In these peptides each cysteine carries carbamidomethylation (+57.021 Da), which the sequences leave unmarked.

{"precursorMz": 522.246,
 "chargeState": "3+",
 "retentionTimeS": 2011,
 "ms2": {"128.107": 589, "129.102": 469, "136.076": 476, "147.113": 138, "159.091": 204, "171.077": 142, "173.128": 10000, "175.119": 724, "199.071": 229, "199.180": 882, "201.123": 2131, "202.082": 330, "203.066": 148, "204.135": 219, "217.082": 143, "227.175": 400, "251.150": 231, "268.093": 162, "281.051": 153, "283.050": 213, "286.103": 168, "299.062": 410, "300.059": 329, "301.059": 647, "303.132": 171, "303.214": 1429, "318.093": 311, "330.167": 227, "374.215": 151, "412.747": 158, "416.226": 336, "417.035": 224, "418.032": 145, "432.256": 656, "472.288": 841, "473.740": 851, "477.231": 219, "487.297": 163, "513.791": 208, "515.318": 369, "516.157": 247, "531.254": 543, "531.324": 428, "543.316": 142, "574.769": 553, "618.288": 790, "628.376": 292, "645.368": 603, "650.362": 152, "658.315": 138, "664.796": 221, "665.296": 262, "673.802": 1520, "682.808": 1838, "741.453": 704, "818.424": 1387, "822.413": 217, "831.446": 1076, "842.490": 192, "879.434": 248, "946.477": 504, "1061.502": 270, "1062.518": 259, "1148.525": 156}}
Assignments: 175.119 -> y1, 303.214 -> y2, 432.256 -> y3, 531.324 -> y4, 645.368 -> y5, 831.446 -> y6, 416.226 -> y6^2, 946.477 -> y7, 473.740 -> y7^2, 1061.502 -> y8, 531.254 -> y8^2, 1148.525 -> y9, 574.769 -> y9^2, 618.288 -> y10^2, 682.808 -> y11^2, 201.123 -> b2, 330.167 -> b3, 673.802 -> y11-H2O^2, 173.128 -> a2, 199.071 -> int ES-H2O, 203.066 -> int SN[+0.9840], 217.082 -> int ES, 318.093 -> int SN[+0.9840]D, 159.091 -> W immonium
First choice: SIESSN[+0.9840]DWNVEKR
Estimated confidence: 0.99
Elemental formula: C65H101N19O26 | Theoretical neutral mass: 1563.7165 Da | Intensity explained: 66% | Organism: Homo sapiens | Observed mass: 1563.716 Da

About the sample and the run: The sample was sourced from Homo sapiens. Fragmentation = HCD.